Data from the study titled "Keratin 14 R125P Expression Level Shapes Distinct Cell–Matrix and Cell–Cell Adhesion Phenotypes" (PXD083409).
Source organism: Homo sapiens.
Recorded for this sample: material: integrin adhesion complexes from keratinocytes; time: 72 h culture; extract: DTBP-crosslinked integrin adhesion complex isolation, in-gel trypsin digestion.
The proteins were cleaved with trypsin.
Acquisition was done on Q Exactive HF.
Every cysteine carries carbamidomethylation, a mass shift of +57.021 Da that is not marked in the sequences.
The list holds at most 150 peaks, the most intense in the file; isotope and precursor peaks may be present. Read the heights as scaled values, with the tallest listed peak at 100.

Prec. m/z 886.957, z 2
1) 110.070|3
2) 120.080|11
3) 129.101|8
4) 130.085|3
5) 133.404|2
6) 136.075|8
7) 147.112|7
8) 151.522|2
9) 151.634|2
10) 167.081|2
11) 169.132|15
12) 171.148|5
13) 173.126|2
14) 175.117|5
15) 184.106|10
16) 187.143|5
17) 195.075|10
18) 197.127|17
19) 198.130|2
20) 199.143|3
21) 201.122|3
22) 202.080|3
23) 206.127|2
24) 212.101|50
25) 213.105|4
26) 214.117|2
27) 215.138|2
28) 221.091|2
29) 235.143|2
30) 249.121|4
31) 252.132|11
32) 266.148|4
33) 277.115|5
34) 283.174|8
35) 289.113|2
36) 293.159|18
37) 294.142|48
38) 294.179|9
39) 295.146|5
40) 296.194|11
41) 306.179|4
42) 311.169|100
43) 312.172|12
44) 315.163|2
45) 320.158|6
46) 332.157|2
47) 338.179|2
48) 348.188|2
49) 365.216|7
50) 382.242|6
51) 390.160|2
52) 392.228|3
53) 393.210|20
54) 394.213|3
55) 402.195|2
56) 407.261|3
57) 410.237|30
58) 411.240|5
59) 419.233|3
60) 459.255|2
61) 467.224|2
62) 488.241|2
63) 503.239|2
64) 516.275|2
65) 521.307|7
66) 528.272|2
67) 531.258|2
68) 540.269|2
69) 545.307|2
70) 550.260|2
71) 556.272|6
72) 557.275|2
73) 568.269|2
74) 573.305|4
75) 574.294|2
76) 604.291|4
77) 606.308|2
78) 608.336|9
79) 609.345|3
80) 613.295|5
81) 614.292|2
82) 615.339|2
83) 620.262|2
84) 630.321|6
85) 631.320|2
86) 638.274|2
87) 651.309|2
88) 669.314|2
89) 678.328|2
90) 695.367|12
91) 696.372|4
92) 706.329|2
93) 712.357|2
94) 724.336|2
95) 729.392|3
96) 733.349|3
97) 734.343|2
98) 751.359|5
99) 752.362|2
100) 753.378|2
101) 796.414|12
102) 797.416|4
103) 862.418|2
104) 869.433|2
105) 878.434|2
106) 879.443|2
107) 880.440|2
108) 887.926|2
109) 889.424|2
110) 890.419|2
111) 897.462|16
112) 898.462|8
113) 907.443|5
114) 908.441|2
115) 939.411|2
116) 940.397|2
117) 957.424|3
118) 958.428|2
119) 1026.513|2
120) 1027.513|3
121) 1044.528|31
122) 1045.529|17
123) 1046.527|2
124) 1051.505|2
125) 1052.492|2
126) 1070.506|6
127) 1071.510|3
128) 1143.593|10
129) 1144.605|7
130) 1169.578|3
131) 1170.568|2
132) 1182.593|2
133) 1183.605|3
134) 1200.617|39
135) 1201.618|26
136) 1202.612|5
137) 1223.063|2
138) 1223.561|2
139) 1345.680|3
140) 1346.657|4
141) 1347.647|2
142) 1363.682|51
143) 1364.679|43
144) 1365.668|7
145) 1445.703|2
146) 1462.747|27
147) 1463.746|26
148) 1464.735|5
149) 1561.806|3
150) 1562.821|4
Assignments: 147.11 (y1+ +K) | 294.18 (y2+ +F) | 407.26 (y3+ +I) | 521.31 (y4+ +N) | 608.34 (y5+ +S) | 695.37 (y6+ +S) | 796.41 (y7+ +T) | 897.46 (y8+ +T) | 1044.53 (y9+ +F) | 1143.59 (y10+ +V) | 1200.62 (y11+ +G) | 1363.68 (y12+ +Y) | 1462.75 (y13+ +V) | 1561.81 (y14+ +V) | 212.10 (b2+ +NP) | 311.17 (b3+ +V) | 410.24 (b4+ +V) | 573.31 (b5+ +Y) | 630.32 (b6+ +G) | 729.39 (b7+ +V) | 129.10 (y1-H2O+) | 130.09 (y1-NH3+) | 880.44 (y8-NH3+) | 1026.51 (y9-H2O+) | 1345.68 (y12-H2O+) | 1346.66 (y12-NH3+) | 195.08 (b2-NH3+) | 293.16 (b3-H2O+) | 294.14 (b3-NH3+) | 392.23 (b4-H2O+) | 393.21 (b4-NH3+) | 556.27 (b5-NH3+) | 613.30 (b6-NH3+) | 712.36 (b7-NH3+) | 184.11 (a2+) | 283.17 (a3+) | 382.24 (a4+) | 545.31 (a5+) | 169.13 (internal-PV-CO) | 171.15 (internal-VV-CO) | 197.13 (internal-PV) | 199.14 (internal-VV) | 202.08 (internal-SN) | 221.09 (internal-YG) | 249.12 (internal-FT) | 289.11 (internal-SSN) | 296.19 (internal-PVV) | 315.16 (internal-SNI) | 320.16 (internal-VYG) | 348.19 (internal-VFT) | 390.16 (internal-TSSN) | 402.20 (internal-SSNI) | 459.26 (internal-PVVY) | 467.22 (internal-YGVF) | 516.28 (internal-PVVYG) | 120.08 (immonium F) | 136.08 (immonium Y) | 198.13 (internal-PV iso1) | 213.11 (b2+ iso1) | 295.15 (b3-NH3+ iso1) | 312.17 (b3+ iso1) | 394.21 (b4-NH3+ iso1) | 411.24 (b4+ iso1) | 557.28 (b5-NH3+ iso1) | 609.35 (y5+ iso1) | 631.32 (b6+ iso1) | 696.37 (y6+ iso1) | 797.42 (y7+ iso1) | 898.46 (y8+ iso1) | 1045.53 (y9+ iso1) | 1046.53 (y9+ iso2) | 1144.61 (y10+ iso1) | 1201.62 (y11+ iso1) | 1202.61 (y11+ iso2) | 1364.68 (y12+ iso1) | 1463.75 (y13+ iso1) | 1562.82 (y14+ iso1)
Matches:
* NPVVYGVFTTSSNIFK: 90%
Mods: none | Molecular formula: C83H125N19O24 | Share of listed intensity explained: 82% | Backbone bonds with an ion: 14 of 15 | Protein match: Semaphorin-3A (SEMA3A, Q14563) | Residues the ladder does not order: N1-P2